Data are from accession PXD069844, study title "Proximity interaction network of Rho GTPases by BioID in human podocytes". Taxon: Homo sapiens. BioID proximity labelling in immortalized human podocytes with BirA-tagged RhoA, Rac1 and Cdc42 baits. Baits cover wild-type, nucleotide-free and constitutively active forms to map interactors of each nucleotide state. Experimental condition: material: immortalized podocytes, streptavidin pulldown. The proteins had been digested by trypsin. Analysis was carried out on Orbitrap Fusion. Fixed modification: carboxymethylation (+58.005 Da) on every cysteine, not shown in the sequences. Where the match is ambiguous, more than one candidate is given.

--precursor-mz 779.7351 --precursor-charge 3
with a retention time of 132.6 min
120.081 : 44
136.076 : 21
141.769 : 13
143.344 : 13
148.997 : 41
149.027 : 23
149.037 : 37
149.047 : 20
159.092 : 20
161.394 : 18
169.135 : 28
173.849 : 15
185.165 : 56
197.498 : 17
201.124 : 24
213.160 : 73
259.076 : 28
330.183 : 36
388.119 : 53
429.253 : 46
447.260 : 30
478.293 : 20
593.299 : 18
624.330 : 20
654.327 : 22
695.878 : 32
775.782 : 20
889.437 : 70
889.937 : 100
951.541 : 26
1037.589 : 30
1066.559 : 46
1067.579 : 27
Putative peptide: VIFSIPCEPNLDALIQNQHK
Estimated probability: 90%
Precursor error: +0.0 ppm
Bonds covered: 7 of 19
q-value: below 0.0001
From protein: 5'-3' exoribonuclease 1 (XRN1, Q8IZH2)
Species: Homo sapiens
Measured neutral mass: 2336.183 Da
Order taken from the database: V1-I2, F3-S4, P6-E8, P9-L11, A13-I15, Q16-K20
Interpreted peaks:
120.081 : 44 "imm. F"
136.076 : 21 "unassigned"
141.769 : 13 "unassigned"
143.344 : 13 "unassigned"
148.997 : 41 "unassigned"
149.027 : 23 "unassigned"
149.037 : 37 "unassigned"
149.047 : 20 "unassigned"
159.092 : 20 "unassigned"
161.394 : 18 "unassigned"
169.135 : 28 "unassigned"
173.849 : 15 "unassigned"
185.165 : 56 "a2"
197.498 : 17 "unassigned"
201.124 : 24 "int. SI"
213.160 : 73 "b2"
259.076 : 28 "int. PC"
330.183 : 36 "unassigned"
388.119 : 53 "int. PCE"
429.253 : 46 "b4-H2O"
447.260 : 30 "b4"
478.293 : 20 "unassigned"
593.299 : 18 "unassigned"
624.330 : 20 "unassigned"
654.327 : 22 "y5"
695.878 : 32 "y12²⁺"
775.782 : 20 "unassigned"
889.437 : 70 "y15²⁺"
889.937 : 100 "y15²⁺ iso1"
951.541 : 26 "y8"
1037.589 : 30 "unassigned"
1066.559 : 46 "y9"
1067.579 : 27 "unassigned"